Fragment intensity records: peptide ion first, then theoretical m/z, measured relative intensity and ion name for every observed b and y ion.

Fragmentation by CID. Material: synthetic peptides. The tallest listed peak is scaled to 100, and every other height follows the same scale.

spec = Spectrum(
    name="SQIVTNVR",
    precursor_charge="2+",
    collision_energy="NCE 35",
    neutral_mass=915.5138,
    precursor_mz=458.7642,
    peakList=[(742.41, 2, "b7"), (701.43, 100, "y6"), (643.34, 1, "b6"), (588.35, 78, "y5"), (529.30, 4, "b5"), (489.28, 35, "y4"), (428.25, 18, "b4"), (415.25, 2, "y7 2+"), (388.23, 8, "y3"), (351.22, 1, "y6 2+"), (329.18, 39, "b3"), (274.19, 3, "y2"), (245.14, 1, "y4 2+"), (216.10, 65, "b2"), (175.12, 2, "y1")]
)

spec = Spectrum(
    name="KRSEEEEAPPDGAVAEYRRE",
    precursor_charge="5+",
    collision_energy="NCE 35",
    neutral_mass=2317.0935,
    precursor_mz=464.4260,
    peakList=[(1017.46, 1, "y18 2+"), (959.44, 1, "b8"), (929.93, 1, "b17 2+"), (922.47, 1, "y7"), (909.42, 1, "y16 2+"), (888.41, 1, "b7"), (848.39, 1, "b16 2+"), (823.41, 1, "y6"), (783.87, 1, "b15 2+"), (780.38, 5, "y14 2+"), (759.36, 2, "b6"), (752.37, 1, "y5"), (748.35, 1, "b14 2+"), (730.67, 1, "y19 3+"), (724.35, 1, "b19 3+"), (698.82, 6, "b13 2+"), (680.34, 3, "y12 2+"), (672.32, 2, "b18 3+"), (663.30, 16, "b12 2+"), (649.63, 2, "y17 3+"), (634.79, 11, "b11 2+"), (631.81, 52, "y11 2+"), (630.32, 1, "b5"), (623.33, 39, "y4"), (620.29, 2, "b17 3+"), (606.61, 3, "y16 3+"), (583.28, 32, "y10 2+"), (565.93, 5, "b16 3+"), (563.60, 33, "y15 3+"), (528.75, 44, "b9 2+"), (525.77, 42, "y9 2+"), (522.92, 1, "b15 3+"), (520.59, 2, "y14 3+"), (499.24, 5, "b14 3+"), (497.26, 7, "y8 2+"), (480.23, 100, "b8 2+"), (477.57, 2, "y13 3+"), (444.71, 28, "b7 2+"), (442.54, 13, "b12 3+"), (423.53, 17, "b11 3+"), (421.54, 11, "y11 3+"), (412.21, 80, "y6 2+"), (389.19, 3, "y10 3+"), (385.19, 3, "b10 3+"), (380.19, 5, "b6 2+"), (376.69, 8, "y5 2+"), (372.24, 4, "b3"), (352.84, 9, "b9 3+"), (350.85, 13, "y9 3+"), (331.84, 4, "y8 3+"), (320.49, 3, "b8 3+"), (312.17, 23, "y4 2+"), (308.16, 15, "y7 3+"), (304.16, 2, "y2"), (285.20, 2, "b2"), (275.14, 3, "y6 3+"), (253.79, 1, "b6 3+"), (251.14, 1, "b4 2+"), (208.45, 1, "y4 3+"), (167.76, 1, "b4 3+"), (154.09, 1, "y3 3+"), (148.06, 16, "y1"), (143.11, 1, "b2 2+")]
)

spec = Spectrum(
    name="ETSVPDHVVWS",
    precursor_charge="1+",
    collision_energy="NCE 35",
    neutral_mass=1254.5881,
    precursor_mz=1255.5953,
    peakList=[(1150.55, 100, "b10"), (1126.55, 7, "y10"), (1025.51, 6, "y9"), (964.47, 76, "b9"), (938.47, 5, "y8"), (865.41, 57, "b8"), (839.40, 62, "y7"), (766.34, 16, "b7"), (742.35, 1, "y6"), (629.28, 1, "b6"), (627.32, 8, "y5"), (514.25, 1, "b5"), (490.27, 1, "y4"), (417.20, 1, "b4")]
)

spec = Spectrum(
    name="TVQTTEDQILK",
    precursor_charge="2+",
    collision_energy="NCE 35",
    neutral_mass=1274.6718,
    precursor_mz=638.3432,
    peakList=[(1174.63, 1, "y10"), (1129.57, 7, "b10"), (1075.56, 25, "y9"), (1016.49, 5, "b9"), (947.50, 31, "y8"), (903.41, 2, "b8"), (846.46, 15, "y7"), (775.35, 2, "b7"), (745.41, 18, "y6"), (660.32, 2, "b6"), (616.37, 12, "y5"), (587.82, 2, "y10 2+"), (538.29, 100, "y9 2+"), (531.28, 4, "b5"), (501.34, 4, "y4"), (474.26, 1, "y8 2+"), (430.23, 4, "b4"), (423.73, 1, "y7 2+"), (373.28, 4, "y3"), (373.21, 4, "y6 2+"), (329.18, 8, "b3"), (260.20, 5, "y2"), (201.12, 6, "b2")]
)

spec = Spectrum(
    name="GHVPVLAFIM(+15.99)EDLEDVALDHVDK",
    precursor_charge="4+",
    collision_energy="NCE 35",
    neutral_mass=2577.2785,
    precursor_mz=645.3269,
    peakList=[(1261.14, 1, "y22 2+"), (1253.64, 1, "y11"), (1216.59, 1, "b22 2+"), (1210.63, 1, "b11"), (1192.61, 1, "y21 2+"), (1159.08, 1, "b21 2+"), (1143.07, 1, "y20 2+"), (1140.55, 1, "y10"), (1081.59, 1, "b10"), (1041.02, 1, "b19 2+"), (1011.51, 1, "y9"), (988.47, 10, "y17 2+"), (983.50, 1, "b18 2+"), (952.95, 29, "y16 2+"), (934.55, 4, "b9"), (926.96, 1, "b17 2+"), (896.48, 2, "y8"), (891.44, 1, "b16 2+"), (879.42, 45, "y15 2+"), (841.91, 1, "b15 2+"), (822.87, 100, "y14 2+"), (821.47, 20, "b8"), (811.40, 2, "b22 3+"), (797.42, 3, "y7"), (795.41, 3, "y21 3+"), (784.39, 3, "b14 2+"), (762.38, 4, "y20 3+"), (749.36, 26, "y13 2+"), (730.03, 1, "y19 3+"), (726.38, 3, "y6"), (719.87, 1, "b13 2+"), (697.01, 4, "y18 3+"), (684.84, 6, "y12 2+"), (674.40, 18, "b7"), (663.33, 1, "b12 2+"), (627.32, 38, "y11 2+"), (613.29, 6, "y5"), (605.82, 3, "b11 2+"), (603.36, 10, "b6"), (586.61, 35, "y15 3+"), (570.78, 3, "y10 2+"), (548.92, 9, "y14 3+"), (541.30, 12, "b10 2+"), (506.26, 2, "y9 2+"), (498.27, 3, "y4"), (490.28, 4, "b5"), (467.78, 22, "b9 2+"), (418.55, 3, "y11 3+"), (411.24, 10, "b8 2+"), (399.21, 1, "y7 2+"), (391.21, 1, "b4"), (363.69, 1, "y6 2+"), (337.84, 4, "y9 3+"), (337.70, 4, "b7 2+"), (307.15, 1, "y5 2+"), (302.18, 2, "b6 2+"), (299.50, 1, "y8 3+"), (294.16, 2, "b3"), (262.14, 1, "y2"), (249.64, 1, "y4 2+"), (205.10, 1, "y5 3+"), (196.11, 1, "b4 2+"), (195.09, 1, "b2")]
)

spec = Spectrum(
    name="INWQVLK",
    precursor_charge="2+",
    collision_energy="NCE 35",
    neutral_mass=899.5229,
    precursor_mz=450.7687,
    peakList=[(787.45, 27, "y6"), (754.42, 11, "b6"), (673.40, 100, "y5"), (641.34, 7, "b5"), (542.27, 2, "b4"), (487.32, 9, "y4"), (414.21, 5, "b3"), (394.23, 3, "y6 2+"), (359.27, 6, "y3"), (337.21, 1, "y5 2+"), (260.20, 10, "y2"), (244.17, 1, "y4 2+"), (228.13, 31, "b2"), (147.11, 9, "y1")]
)

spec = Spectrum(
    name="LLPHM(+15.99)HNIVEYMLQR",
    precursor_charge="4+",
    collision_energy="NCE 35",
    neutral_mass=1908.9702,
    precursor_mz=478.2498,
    peakList=[(1071.58, 1, "b9"), (972.51, 1, "b8"), (938.48, 1, "y7"), (898.95, 1, "y14 2+"), (868.44, 1, "b14 2+"), (859.42, 1, "b7"), (842.41, 1, "y13 2+"), (839.41, 1, "y6"), (804.41, 1, "b13 2+"), (793.88, 1, "y12 2+"), (747.87, 33, "b12 2+"), (745.38, 1, "b6"), (725.35, 1, "y11 2+"), (710.37, 3, "y5"), (682.34, 100, "b11 2+"), (608.32, 1, "b5"), (600.81, 29, "b10 2+"), (599.64, 2, "y14 3+"), (583.31, 1, "y9 2+"), (579.29, 2, "b14 3+"), (561.94, 15, "y13 3+"), (547.30, 11, "y4"), (536.61, 7, "b13 3+"), (536.29, 2, "b9 2+"), (529.59, 1, "y12 3+"), (526.28, 1, "y8 2+"), (498.91, 6, "b12 3+"), (486.76, 2, "b8 2+"), (469.74, 23, "y7 2+"), (461.29, 10, "b4"), (455.23, 6, "b11 3+"), (434.89, 2, "y10 3+"), (430.22, 6, "b7 2+"), (420.21, 2, "y6 2+"), (416.26, 45, "y3"), (400.88, 7, "b10 3+"), (373.19, 2, "b6 2+"), (355.69, 4, "y5 2+"), (324.84, 1, "b8 3+"), (303.18, 17, "y2"), (287.15, 1, "b7 3+"), (274.15, 5, "y4 2+"), (249.13, 1, "b6 3+"), (231.15, 1, "b4 2+"), (227.18, 3, "b2"), (208.63, 6, "y3 2+"), (175.12, 3, "y1"), (152.09, 1, "y2 2+")]
)

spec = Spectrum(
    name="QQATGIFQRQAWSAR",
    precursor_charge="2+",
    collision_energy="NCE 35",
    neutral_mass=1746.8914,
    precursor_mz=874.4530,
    peakList=[(1619.84, 3, "y14"), (1573.79, 34, "b14"), (1502.75, 9, "b13"), (1420.74, 1, "y12"), (1415.72, 12, "b12"), (1319.70, 2, "y11"), (1262.68, 3, "y10"), (1229.64, 20, "b11"), (1158.60, 10, "b10"), (1149.59, 6, "y9"), (1030.54, 14, "b9"), (1002.52, 4, "y8"), (810.42, 100, "y14 2+"), (751.88, 6, "b13 2+"), (746.39, 40, "y13 2+"), (746.38, 40, "b7"), (718.36, 43, "y6"), (710.88, 12, "y12 2+"), (708.36, 12, "b12 2+"), (660.35, 20, "y11 2+"), (615.32, 13, "b11 2+"), (599.31, 10, "b6"), (590.30, 33, "y5"), (575.30, 6, "y9 2+"), (519.27, 29, "y4"), (486.23, 6, "b5"), (429.21, 3, "b4"), (333.19, 18, "y3"), (328.16, 4, "b3"), (257.12, 3, "b2"), (246.16, 1, "y2")]
)